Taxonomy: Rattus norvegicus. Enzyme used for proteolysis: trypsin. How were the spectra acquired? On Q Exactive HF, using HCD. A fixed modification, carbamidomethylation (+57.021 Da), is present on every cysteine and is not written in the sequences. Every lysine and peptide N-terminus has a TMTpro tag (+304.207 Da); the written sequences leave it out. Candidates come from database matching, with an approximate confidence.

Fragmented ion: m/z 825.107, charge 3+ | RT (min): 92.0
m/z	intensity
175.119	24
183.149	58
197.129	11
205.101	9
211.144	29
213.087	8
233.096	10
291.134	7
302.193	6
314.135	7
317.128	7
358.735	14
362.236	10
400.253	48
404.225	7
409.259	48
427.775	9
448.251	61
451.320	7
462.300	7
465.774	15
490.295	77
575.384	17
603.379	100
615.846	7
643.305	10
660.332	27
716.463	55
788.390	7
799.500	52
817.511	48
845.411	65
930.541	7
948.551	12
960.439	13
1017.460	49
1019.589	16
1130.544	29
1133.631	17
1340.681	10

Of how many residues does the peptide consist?
Its length is 22 residues.

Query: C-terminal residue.
R = arginine.

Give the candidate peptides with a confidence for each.
1. GQILTMANPIIGN[+0.9840]GGAPDTTAR (prob. 99%)

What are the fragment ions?
| m/z | ion |
|---|---|
| 175.119 | y1+ |
| 448.251 | y4+ |
| 660.332 | y6+ |
| 788.390 | y8+ |
| 845.411 | y9+ |
| 960.439 | y10+ |
| 1017.460 | y11+ |
| 1130.544 | y12+ |
| 1340.681 | y14+ |
| 362.236 | b1+ |
| 490.295 | b2+ |
| 603.379 | b3+ |
| 716.463 | b4+ |
| 817.511 | b5+ |
| 948.551 | b6+ |
| 1019.589 | b7+ |
| 1133.631 | b8+ |
| 643.305 | y6-NH3+ |
| 799.500 | b5-H2O+ |
| 930.541 | b6-H2O+ |
| 462.300 | a2+ |
| 575.384 | a3+ |
| 183.149 | internal PI-CO |
| 205.101 | internal TM-CO |
| 211.144 | internal PI |
| 213.087 | internal PD |
| 233.096 | internal TM |
| 314.135 | internal PDT |
| 317.128 | internal MAN |

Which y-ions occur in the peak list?
y1, y4, y6, y8, y9, y10, y11, y12 and y14.

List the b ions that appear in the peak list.
b1, b2, b3, b4, b5, b6, b7 and b8.